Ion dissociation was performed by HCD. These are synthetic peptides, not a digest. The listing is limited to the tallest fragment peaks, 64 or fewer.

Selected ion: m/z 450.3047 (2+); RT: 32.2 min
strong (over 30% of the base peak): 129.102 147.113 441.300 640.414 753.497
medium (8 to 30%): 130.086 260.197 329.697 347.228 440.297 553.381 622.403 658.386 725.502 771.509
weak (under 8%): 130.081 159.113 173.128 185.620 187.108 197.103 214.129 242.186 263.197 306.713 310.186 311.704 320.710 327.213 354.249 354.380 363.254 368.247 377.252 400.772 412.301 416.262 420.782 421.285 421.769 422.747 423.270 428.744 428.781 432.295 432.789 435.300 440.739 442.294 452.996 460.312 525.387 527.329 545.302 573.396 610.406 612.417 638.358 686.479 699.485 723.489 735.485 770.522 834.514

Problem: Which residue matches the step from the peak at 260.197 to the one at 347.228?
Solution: The match is serine (S): gap 87.031, residue mass 87.032.

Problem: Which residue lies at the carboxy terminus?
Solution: Lysine, i.e. K.

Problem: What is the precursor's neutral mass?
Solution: First m/z − 1.00728, then × 2: 898.595 Da.

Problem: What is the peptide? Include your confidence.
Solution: GRILISLK, probability 99%

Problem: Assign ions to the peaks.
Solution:
  753.497 b7
  147.113 y1
  640.414 b6
  129.102 y1-H2O
  441.300 p-H2O 2+
  725.502 a7
  553.381 b5
  130.086 y1-NH3
  347.228 y3
  622.403 b6-H2O
  260.197 y2
  440.297 b4
  686.479 y6
  197.103 b2-NH3
  460.312 y4
  320.710 b6 2+
  525.387 a5
  214.129 b2
  735.485 b7-H2O
  242.186 y2-H2O
  377.252 b7 2+
  573.396 y5
  311.704 b6-H2O 2+
  310.186 b3-NH3
  612.417 a6
  423.270 b4-NH3
  412.301 a4
  368.247 b7-H2O 2+
  327.213 b3